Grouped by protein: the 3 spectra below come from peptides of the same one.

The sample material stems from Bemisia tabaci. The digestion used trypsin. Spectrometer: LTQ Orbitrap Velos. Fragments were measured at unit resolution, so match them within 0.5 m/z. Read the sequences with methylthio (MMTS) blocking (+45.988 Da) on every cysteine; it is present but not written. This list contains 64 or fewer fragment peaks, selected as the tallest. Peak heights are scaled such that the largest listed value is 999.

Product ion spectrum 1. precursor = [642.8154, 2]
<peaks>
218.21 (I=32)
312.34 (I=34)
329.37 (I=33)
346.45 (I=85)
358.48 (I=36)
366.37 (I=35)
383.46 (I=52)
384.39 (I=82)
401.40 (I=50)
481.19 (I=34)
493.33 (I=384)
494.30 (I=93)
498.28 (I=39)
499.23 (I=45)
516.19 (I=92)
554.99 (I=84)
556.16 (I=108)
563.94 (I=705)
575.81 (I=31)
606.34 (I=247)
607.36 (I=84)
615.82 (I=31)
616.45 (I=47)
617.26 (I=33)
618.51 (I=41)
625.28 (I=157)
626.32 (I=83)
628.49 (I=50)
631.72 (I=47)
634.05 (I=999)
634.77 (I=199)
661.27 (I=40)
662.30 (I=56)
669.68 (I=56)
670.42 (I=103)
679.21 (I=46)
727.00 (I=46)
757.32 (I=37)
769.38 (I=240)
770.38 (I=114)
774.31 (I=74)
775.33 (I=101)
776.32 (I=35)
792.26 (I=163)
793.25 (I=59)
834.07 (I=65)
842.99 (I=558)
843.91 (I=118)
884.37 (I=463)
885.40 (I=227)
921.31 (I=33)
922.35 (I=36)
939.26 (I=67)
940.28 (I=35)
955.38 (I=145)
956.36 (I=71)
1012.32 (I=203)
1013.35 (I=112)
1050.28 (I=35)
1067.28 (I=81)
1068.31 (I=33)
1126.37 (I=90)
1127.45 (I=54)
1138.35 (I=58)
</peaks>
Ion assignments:
* 634.05 = prec-H2O++
* 563.94 = y10++
* 884.37 = y7
* 493.33 = y4
* 606.34 = y5
* 769.38 = y6
* 885.40 = y7 M+1
* 1012.32 = y9
* 634.77 = prec-NH3++
* 792.26 = b8
* 955.38 = y8
* 770.38 = y6 M+1
* 1013.35 = y9 M+1
* 775.33 = b8-NH3
* 494.30 = y4 M+1
* 516.19 = b6
* 1126.37 = y10
* 607.36 = y5 M+1
* 1067.28 = b10
* 774.31 = b8-H2O
* 956.36 = y8 M+1
* 939.26 = b9
* 793.25 = b8 M+1
* 1138.35 = b11
* 662.30 = b7-NH3
* 1127.45 = y10 M+1
* 679.21 = b7
* 499.23 = b6-NH3
* 661.27 = b7-H2O
* 922.35 = b9-NH3
* 776.32 = b8-NH3 M+1
* 940.28 = b9 M+1
* 1068.31 = b10 M+1
* 921.31 = b9-H2O
* 218.21 = y2
Candidate sequences:
1. SANGADYLFQAK: confident, 99%

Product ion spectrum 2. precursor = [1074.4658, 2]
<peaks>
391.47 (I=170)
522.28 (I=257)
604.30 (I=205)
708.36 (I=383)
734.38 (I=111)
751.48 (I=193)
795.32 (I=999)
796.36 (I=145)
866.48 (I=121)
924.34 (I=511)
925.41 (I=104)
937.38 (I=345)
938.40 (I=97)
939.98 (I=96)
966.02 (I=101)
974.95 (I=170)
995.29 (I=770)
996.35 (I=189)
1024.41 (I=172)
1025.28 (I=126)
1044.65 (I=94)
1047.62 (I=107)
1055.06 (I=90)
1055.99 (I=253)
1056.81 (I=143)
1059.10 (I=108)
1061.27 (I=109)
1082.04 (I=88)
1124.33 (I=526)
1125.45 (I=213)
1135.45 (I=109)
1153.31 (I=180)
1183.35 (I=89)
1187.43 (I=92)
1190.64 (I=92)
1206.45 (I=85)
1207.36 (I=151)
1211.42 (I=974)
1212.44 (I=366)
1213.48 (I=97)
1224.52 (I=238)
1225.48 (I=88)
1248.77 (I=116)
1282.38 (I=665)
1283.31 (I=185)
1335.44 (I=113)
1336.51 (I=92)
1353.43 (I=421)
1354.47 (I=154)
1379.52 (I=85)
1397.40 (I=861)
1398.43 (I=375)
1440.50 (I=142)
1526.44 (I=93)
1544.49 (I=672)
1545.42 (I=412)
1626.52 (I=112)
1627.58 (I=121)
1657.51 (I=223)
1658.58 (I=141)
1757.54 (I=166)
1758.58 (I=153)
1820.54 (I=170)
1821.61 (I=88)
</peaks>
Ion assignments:
* 795.32 = y6
* 1211.42 = y10
* 1397.40 = y12
* 995.29 = y8
* 1544.49 = y13
* 1282.38 = y11
* 1124.33 = y9
* 924.34 = y7
* 1353.43 = b12
* 1545.42 = y13 M+1
* 708.36 = y5
* 1398.43 = y12 M+1
* 1212.44 = y10 M+1
* 937.38 = b8
* 522.28 = y4
* 1224.52 = b11
* 1657.51 = y14
* 1125.45 = y9 M+1
* 604.30 = b5
* 751.48 = b6
* 996.35 = y8 M+1
* 1283.31 = y11 M+1
* 1153.31 = b10
* 1024.41 = b9
* 1820.54 = y15
* 974.95 = y16++
* 1757.54 = b15
* 1354.47 = b12 M+1
* 1758.58 = b15 M+1
* 1207.36 = b11-NH3
* 796.36 = y6 M+1
* 1440.50 = b13
* 1658.58 = y14 M+1
* 1025.28 = b9 M+1
* 866.48 = b7
* 1627.58 = b14 M+1
* 1335.44 = b12-H2O
* 1626.52 = b14
* 734.38 = b6-NH3
* 1135.45 = b10-H2O
* 925.41 = y7 M+1
* 966.02 = y16-H2O++
* 938.40 = b8 M+1
* 1821.61 = y15 M+1
* 1225.48 = b11 M+1
* 1206.45 = b11-H2O
* 1379.52 = y12-H2O
Candidate sequences:
1. AQQYLFDASEAESWMSER: confident, 99%

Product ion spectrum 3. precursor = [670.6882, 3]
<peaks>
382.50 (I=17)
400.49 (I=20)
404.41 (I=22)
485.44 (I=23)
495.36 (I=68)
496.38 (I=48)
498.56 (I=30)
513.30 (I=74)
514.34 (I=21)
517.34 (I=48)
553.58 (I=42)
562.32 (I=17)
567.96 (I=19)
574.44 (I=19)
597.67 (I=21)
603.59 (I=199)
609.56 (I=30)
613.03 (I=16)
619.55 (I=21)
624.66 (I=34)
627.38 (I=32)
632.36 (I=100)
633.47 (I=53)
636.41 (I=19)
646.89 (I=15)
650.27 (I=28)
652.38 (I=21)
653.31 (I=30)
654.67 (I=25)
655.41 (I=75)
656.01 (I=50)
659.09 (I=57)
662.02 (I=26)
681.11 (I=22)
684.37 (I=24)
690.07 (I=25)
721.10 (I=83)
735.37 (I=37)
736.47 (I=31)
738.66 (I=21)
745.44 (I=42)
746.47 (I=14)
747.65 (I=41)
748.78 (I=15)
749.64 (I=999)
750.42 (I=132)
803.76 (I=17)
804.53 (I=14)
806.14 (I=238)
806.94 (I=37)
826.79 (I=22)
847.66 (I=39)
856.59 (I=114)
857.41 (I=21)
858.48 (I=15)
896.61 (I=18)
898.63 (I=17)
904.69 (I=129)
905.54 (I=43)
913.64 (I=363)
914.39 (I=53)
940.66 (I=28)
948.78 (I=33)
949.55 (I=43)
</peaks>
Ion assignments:
* 749.64 = y13++
* 913.64 = y16++
* 806.14 = y14++
* 603.59 = y16-H2O+++
* 904.69 = y16-H2O++
* 856.59 = y15++
* 632.36 = y6
* 721.10 = y12++
* 655.41 = y11++
* 513.30 = b5
* 495.36 = b5-H2O
* 517.34 = y5
* 745.44 = y7
* 514.34 = b5 M+1
* 746.47 = y7 M+1
Candidate sequences:
1. LANTLGMWQHLLDLSAAR: confident, 99%

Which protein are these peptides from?
Spectrin beta chain (BEMITA_LOCUS6349, A0A9P0F436).